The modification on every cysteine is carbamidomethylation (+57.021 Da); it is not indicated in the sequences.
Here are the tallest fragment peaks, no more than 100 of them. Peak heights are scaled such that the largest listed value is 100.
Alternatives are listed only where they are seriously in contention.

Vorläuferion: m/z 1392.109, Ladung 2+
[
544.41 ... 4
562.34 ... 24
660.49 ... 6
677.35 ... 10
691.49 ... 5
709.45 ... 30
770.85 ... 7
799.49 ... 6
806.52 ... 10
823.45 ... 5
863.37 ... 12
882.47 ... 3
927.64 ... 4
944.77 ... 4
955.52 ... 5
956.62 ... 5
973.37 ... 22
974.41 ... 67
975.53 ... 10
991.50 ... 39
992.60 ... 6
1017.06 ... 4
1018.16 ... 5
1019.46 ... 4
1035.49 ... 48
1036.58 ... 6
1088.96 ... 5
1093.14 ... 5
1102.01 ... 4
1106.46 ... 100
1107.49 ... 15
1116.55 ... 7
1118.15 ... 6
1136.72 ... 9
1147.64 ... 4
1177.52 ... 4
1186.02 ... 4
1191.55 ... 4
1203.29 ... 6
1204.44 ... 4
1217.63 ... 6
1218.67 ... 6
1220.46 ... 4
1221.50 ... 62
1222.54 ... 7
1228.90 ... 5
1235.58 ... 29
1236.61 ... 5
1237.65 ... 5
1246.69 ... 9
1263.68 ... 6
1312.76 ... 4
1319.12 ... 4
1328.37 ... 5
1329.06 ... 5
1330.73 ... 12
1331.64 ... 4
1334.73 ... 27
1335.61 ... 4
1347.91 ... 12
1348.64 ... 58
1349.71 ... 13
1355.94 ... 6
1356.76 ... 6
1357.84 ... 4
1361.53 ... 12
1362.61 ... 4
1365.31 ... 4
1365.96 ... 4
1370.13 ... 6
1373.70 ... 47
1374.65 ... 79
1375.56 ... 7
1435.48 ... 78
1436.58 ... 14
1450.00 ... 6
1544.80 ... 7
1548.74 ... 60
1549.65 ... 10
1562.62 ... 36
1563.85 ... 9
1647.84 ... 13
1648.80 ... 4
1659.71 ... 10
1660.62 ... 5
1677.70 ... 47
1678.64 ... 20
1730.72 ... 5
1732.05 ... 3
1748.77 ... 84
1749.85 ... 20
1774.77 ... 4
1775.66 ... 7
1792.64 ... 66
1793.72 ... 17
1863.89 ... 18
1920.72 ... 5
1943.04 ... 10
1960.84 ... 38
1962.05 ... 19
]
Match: KYTSNDNPDTVITIDDQGEDEEER, 0.99
PTMs: none; Elemental formula: C113H175N31O51; Calculated monoisotopic mass: 2782.2053 Da; Explained intensity: 75%; Protein: Periodic tryptophan protein 1 (PWP1, P21304); Neutral mass: 2782.203 Da
Ions assigned:
544.41,y4-18
562.34,y4
677.35,y5
691.49,b6-18
709.45,b6
806.52,y6 or b7-17
823.45,b7
863.37,y7
973.37,y8-18
974.41,y8-17
975.53,y8-17 isotope
991.50,y8
992.60,y8 isotope
1035.49,b9
1036.58,b9 isotope
1106.46,y9
1107.49,y9 isotope
1136.72,b10
1217.63,b11-18
1221.50,y10
1222.54,y10 isotope
1235.58,b11
1236.61,b11 isotope
1246.69,y22(2+)
1330.73,b12-18
1334.73,y11
1335.61,y11 isotope
1348.64,b12
1349.71,b12 isotope
1435.48,y12
1436.58,y12 isotope
1544.80,b14-18
1548.74,y13
1549.65,y13 isotope
1562.62,b14
1647.84,y14
1648.80,y14 isotope
1659.71,b15-18
1660.62,b15-18 isotope
1677.70,b15
1678.64,b15 isotope
1730.72,y15-18
1748.77,y15
1749.85,y15 isotope
1774.77,b16-18
1792.64,b16
1793.72,b16 isotope
1863.89,y16
1920.72,b17
1960.84,y17

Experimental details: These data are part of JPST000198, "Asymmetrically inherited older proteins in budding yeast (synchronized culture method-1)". Species sampled: Saccharomyces cerevisiae. Experimental condition: material: mother cells; treatment: alpha-factor synchronization; time: one cell cycle after G1 release; fraction: fraction 1. enzyme=trypsin. The mass spectrometer was LTQ Orbitrap. MS2 resolution: low (0.5 m/z tolerance).